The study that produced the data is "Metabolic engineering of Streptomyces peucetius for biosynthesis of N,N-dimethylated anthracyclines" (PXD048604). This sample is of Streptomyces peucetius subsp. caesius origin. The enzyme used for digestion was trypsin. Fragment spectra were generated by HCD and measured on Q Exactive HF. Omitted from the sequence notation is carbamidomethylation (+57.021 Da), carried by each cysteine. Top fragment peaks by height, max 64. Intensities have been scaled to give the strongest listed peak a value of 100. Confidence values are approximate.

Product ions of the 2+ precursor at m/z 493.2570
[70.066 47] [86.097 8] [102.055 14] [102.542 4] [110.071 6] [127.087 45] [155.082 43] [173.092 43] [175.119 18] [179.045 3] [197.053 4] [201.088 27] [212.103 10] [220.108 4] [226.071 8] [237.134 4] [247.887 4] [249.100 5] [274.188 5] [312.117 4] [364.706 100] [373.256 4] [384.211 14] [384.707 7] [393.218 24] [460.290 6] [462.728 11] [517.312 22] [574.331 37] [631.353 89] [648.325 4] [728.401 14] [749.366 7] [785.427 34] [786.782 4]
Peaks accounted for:
175.12: y1 +R
274.19: y2 +V
373.26: y3 +V
460.29: y4 +S
517.31: y5 +G
574.33: y6 +G
631.35: y7 +G
728.40: y8 +P
364.71: y8^2+
785.43: y9 +G
393.22: y9^2+
201.09: b2 +AE
384.21: y9-H2O^2+
384.71: y9-NH3^2+
173.09: a2
127.09: internal-GP-CO
155.08: internal-GP
212.10: internal-GPG
70.07: imm. P
102.06: imm. E
Best match: AEGPGGGSVVR
Estimated confidence: confident
Mods: none; Chemical formula: C40H68N14O15; Calculated mass: 984.4989 Da; Measured neutral mass: 984.499 Da